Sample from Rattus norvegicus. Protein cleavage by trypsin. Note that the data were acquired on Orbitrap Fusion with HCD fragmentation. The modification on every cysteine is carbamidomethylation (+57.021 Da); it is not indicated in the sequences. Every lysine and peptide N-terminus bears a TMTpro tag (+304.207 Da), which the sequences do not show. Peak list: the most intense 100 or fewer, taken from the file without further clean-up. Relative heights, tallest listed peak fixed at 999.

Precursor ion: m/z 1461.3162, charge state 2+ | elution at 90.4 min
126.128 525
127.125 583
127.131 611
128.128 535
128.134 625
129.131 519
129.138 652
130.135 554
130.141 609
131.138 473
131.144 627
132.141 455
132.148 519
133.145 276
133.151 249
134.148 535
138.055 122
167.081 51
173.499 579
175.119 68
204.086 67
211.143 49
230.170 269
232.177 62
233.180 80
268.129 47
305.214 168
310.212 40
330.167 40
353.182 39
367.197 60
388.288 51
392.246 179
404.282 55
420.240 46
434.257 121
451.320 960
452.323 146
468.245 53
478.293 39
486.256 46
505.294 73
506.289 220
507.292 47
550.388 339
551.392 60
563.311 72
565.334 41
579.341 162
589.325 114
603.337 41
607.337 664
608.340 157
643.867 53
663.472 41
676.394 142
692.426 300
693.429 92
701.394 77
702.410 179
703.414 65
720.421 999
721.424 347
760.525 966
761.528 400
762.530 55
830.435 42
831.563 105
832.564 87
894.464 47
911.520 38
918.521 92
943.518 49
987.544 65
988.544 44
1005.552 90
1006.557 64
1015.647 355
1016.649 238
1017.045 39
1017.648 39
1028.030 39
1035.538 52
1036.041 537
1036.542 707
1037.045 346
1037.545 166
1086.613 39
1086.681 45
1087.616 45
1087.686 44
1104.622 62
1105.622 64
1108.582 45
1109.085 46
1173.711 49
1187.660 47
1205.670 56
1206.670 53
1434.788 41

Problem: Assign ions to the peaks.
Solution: 451.320 y1, 550.388 y2, 663.472 y3, 760.525 y4, 831.563 y5, 1015.647 y7, 1086.681 y8, 1173.711 y9, 392.246 b1, 506.289 b2, 607.337 b3, 720.421 b4, 918.521 b6, 1005.552 b7, 1104.622 b8, 1205.670 b9, 589.325 b3-H2O, 702.410 b4-H2O, 987.544 b7-H2O, 1086.613 b8-H2O, 1187.660 b9-H2O, 478.293 a2, 579.341 a3, 692.426 a4, 211.143 internal LP, 310.212 internal PLV, 330.167 internal TVE, 353.182 internal PSAP, 486.256 internal PTSVT, 565.334 internal PSAPLV, 305.214 intact tag, 126.128 reporter ion, 127.125 reporter ion, 127.131 reporter ion, 128.128 reporter ion, 128.134 reporter ion, 129.131 reporter ion, 129.138 reporter ion, 130.135 reporter ion, 130.141 reporter ion, 131.138 reporter ion, 131.144 reporter ion, 132.141 reporter ion, 132.148 reporter ion, 133.145 reporter ion, 133.151 reporter ion, 134.148 reporter ion, 452.323 y1 13C, 507.292 b2 13C, 551.392 y2 13C, 608.340 b3 13C, 693.429 a4 13C, 703.414 b4-H2O 13C, 721.424 b4 13C, 761.528 y4 13C, 762.530 y4 13C2, 832.564 y5 13C, 988.544 b7-H2O 13C, 1006.557 b7 13C, 1016.649 y7 13C, 1017.648 y7 13C2, 1087.616 b8-H2O 13C, 1087.686 y8 13C, 1105.622 b8 13C, 1206.670 b9 13C

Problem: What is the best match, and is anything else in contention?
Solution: SNTLPTSVTVEISDSAPSAPLVK
Chance of being right: 99%

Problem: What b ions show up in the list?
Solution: b1, b2, b3, b4, b6, b7, b8 and b9.

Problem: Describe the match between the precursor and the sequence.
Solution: From the calculated m/z, 1461.3200, an error of -2.6 ppm follows.